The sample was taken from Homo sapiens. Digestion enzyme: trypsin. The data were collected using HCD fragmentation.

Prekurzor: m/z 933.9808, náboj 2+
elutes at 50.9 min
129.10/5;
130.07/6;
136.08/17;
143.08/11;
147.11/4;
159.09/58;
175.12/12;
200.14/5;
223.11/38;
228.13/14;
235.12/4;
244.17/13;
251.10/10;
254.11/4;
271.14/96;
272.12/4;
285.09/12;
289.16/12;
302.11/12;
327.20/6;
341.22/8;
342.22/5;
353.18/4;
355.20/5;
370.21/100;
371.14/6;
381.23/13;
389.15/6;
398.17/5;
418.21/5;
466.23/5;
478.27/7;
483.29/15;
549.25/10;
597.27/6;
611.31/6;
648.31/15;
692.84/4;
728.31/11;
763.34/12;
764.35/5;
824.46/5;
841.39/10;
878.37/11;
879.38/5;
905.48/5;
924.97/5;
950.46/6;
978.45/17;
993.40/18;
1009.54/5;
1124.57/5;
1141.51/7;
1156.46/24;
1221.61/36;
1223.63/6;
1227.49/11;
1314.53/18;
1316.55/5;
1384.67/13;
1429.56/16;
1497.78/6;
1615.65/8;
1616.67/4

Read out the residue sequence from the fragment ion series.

For precursor m/z 933.9808 and charge 2+: neutral mass 1865.947 Da.

For the y series, read from the C-terminus and start from water plus a proton (19.018):
y1 147.11: +128.09 = K
y2 244.17: +97.06 = P
y3 381.23: +137.06 = H
y(n) 824.46: +443.23 = unidentified residues
y(n) 1009.54: +185.08 = a gap (could be A + N, or G + Q, in either order)
y(n) 1124.57: +115.03 = D
y(n) 1221.61: +97.04 = P
y(n) 1384.67: +163.06 = Y
Delta mass, final y ion to intact peptide (MH+): 482.28 = unidentified residues

Stepping through the b ions from the N-terminus, beginning from a proton (1.007):
b(n) 143.08: +142.07 = perhaps A + A
b(n) 271.14: +128.06 = Q
b(n) 370.21: +99.07 = V
b(n) 483.29: +113.08 = L/I

From these steps alone: [142.07]QVLYPD[185.08][443.23]HPK. Any L could be I.

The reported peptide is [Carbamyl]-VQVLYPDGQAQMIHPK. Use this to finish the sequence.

142.07 = [Carbamyl]-V (calculated 142.074)
185.08 = GQ (calculated 185.080)
443.23 = AQMI (calculated 443.220)
The peptide's calculated mass is 1865.946 Da.

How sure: firm, 99%
Peak identities: 147.11: y1, 244.17: y2, 381.23: y3, 824.46: y7, 1009.54: y9, 1124.57: y10, 1221.61: y11, 611.31: y11++, 1384.67: y12, 692.84: y12++, 143.08: b1, 271.14: b2, 370.21: b3, 483.29: b4, 129.10: y1-H2O, 254.11: b2-NH3, 353.18: b3-NH3, 342.22: a3, 924.97: parent-H2O++, 200.14: int. QV-CO, 228.13: int. QV, 235.12: int. HP, 341.22: int. QVL, 398.17: int. PDGQ, 597.27: int. PDGQAQ, 136.08: immonium Y